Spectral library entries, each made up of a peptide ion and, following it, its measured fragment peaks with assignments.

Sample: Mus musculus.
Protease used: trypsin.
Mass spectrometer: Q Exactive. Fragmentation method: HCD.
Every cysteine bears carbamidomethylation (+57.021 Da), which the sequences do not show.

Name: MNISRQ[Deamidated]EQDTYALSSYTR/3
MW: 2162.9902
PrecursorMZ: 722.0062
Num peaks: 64
175.119 16 y1
187.109 5
200.139 14
201.070 5
201.124 9 internal-IS
207.114 5 internal-YA-CO
225.124 8
229.065 9 b2-NH3
235.108 5 internal-YA
237.124 12 internal-TY-CO
242.151 28
246.091 35 b2
265.118 11 internal-TY
276.168 4 y2
312.022 5
371.193 21
439.229 11 y3
503.294 5
526.265 33 y4
552.244 5 b9 2+
593.761 14 b10-H2O 2+
594.259 15 b10-NH3 2+
602.767 21 b10 2+
607.359 9
613.200 4
613.295 98 y5
652.787 5
656.349 4
661.298 9
675.299 5 b11-H2O 2+
689.401 22
696.831 4
697.334 5
697.831 9
699.351 4
702.029 8
708.345 11
711.340 4
726.381 80 y6
745.314 10
788.463 11
797.279 4
797.417 100 y7
821.458 19
859.898 5 y14 2+
860.399 16 b7
903.420 19 y15 2+
916.520 5
959.964 23 y16 2+
960.477 60 y8
972.447 4
973.550 36
988.456 12 b8
997.479 4
999.466 5
1016.981 14 y17 2+
1061.528 11 y9
1072.618 21
1103.478 19 b9
1176.554 9 y10
1186.529 14 b10-H2O
1201.662 29
1204.526 30 b10
1438.638 10 b12
ID confidence: probable, 95%

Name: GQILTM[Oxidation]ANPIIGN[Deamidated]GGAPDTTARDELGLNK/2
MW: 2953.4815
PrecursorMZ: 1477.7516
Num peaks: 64
299.171 5 b3
431.263 10 y4
434.171 3 internal-TM[Oxidation]AN
513.305 3 b5
544.347 5 y5
660.342 6 b6
667.376 3 b7-CH4SO
673.388 9 y6
713.365 4 b7-H2O
731.378 7 b7
781.420 4 b8-CH4SO
788.416 3 y7
827.412 4 b8-H2O
828.396 9 b8-NH3
845.421 18 b8
870.466 3
903.533 9
991.563 3 b10-CH4SO
1038.533 4 b10-NH3
1055.557 12 b10
1087.582 3
1104.634 4
1112.567 4 y22 2+
1148.079 4 y23 2+
1151.613 5 b11-NH3
1168.641 16 b11
1217.653 19 y11
1221.602 3 y24 2+
1225.655 5 b12
1272.126 5 y25 2+
1276.685 8 b13-CH4SO
1296.681 3
1328.658 3 y26 2+
1340.692 30 b13
1385.217 3 y27 2+
1429.733 14 y13
1436.758 5
1445.749 86 parent-CH4SO 2+
1455.756 3
1460.740 5
1461.214 3
1461.775 4 b16-CH4SO
1468.744 18 parent-H2O 2+
1470.700 3
1500.771 4 y14
1525.773 5 b16
1557.787 5 y15
1597.795 4 y16-NH3
1614.813 100 y16
1640.749 3
1711.846 3
1729.838 13 y17
1737.838 4 b18
1768.840 3 y18-H2O
1769.845 5 y18-NH3
1786.864 36 y18
1788.846 6
1899.935 10 y19
2093.044 4 y21-NH3
2110.093 30 y21
2224.132 7 y22
2282.115 4 b23
2295.170 3 y23
2524.263 3 b25
ID confidence: secure, 99%